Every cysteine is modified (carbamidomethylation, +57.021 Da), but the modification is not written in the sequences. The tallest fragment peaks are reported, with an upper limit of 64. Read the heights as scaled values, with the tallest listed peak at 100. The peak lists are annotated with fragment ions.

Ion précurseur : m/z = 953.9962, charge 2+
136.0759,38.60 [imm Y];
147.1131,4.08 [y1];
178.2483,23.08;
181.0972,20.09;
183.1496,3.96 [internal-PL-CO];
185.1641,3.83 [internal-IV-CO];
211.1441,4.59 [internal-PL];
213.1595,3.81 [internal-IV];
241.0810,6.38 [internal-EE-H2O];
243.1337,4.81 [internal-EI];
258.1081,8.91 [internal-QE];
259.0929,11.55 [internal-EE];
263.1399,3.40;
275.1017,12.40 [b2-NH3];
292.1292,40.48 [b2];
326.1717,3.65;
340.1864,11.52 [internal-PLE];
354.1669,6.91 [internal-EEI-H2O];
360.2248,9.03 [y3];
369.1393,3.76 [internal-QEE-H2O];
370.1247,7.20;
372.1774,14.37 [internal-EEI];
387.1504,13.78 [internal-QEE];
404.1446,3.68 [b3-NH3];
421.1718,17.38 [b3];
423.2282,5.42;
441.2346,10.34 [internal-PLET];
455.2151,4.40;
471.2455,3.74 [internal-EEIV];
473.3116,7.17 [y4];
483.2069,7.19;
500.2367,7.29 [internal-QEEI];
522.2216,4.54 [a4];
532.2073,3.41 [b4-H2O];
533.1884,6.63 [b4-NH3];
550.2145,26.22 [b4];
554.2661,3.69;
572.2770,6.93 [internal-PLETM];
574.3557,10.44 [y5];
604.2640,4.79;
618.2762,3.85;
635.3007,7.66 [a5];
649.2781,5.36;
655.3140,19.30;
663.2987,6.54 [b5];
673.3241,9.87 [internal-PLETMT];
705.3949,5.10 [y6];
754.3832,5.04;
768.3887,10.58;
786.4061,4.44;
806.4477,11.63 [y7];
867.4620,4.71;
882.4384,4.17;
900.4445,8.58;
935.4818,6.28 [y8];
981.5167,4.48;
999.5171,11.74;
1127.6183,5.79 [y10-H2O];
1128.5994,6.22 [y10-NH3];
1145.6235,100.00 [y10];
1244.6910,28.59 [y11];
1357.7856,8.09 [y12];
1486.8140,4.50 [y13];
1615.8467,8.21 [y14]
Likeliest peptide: YQEEIVPLETMTINVK (99%)
Calculated monoisotopic mass: 1905.9758 Da
Matched intensity: 76%

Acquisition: organism=Moorella thermoacetica ATCC 39073. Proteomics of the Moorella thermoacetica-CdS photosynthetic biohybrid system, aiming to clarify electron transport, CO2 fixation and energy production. Conditions of this sample: strain: ATCC 39073. Digestion was done with trypsin. Recorded with HCD fragmentation (instrument: Orbitrap Fusion Lumos).